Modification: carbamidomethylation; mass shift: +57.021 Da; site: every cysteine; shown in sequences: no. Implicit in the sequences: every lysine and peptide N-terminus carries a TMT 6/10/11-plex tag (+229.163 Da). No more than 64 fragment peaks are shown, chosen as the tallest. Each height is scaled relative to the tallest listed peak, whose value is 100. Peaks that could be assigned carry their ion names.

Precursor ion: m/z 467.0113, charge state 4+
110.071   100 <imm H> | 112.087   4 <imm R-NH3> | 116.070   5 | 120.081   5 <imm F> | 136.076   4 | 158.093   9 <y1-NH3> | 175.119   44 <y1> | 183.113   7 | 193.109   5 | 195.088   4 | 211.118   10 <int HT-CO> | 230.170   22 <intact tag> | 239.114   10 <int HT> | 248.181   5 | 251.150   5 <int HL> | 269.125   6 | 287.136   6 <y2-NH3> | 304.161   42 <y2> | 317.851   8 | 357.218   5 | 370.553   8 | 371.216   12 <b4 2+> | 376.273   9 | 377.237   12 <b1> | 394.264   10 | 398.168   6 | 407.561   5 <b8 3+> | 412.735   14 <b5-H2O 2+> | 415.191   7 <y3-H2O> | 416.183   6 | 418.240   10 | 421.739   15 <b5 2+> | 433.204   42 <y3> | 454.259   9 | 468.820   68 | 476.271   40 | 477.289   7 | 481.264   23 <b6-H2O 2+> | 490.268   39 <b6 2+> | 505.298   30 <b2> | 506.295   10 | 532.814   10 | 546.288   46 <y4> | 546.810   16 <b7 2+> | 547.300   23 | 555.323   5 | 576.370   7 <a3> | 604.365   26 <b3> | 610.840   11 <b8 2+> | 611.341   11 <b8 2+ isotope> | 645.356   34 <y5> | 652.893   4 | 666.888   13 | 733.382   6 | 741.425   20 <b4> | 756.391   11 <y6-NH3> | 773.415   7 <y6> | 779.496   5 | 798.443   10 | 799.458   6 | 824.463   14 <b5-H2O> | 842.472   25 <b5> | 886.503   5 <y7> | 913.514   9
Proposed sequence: FQVHTHLQVIEER
Conf.: 99%
Modifications: only the fixed ones; Formula: C81[13C]4H134N23[15N]O23; Monoisotopic mass: 1864.0158 Da; Precursor error: +0.1 ppm; Explained intensity: 68%; Protein's organism: Homo sapiens; Observed mass: 1864.016 Da; Order not fixed by the main ion series: none

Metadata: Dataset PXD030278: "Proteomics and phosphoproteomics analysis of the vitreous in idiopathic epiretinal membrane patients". Taxonomy: Homo sapiens. Recorded for this sample: material: vitreous humor. The sample was digested using trypsin. Fragmentation: HCD; instrument: Orbitrap Exploris 480.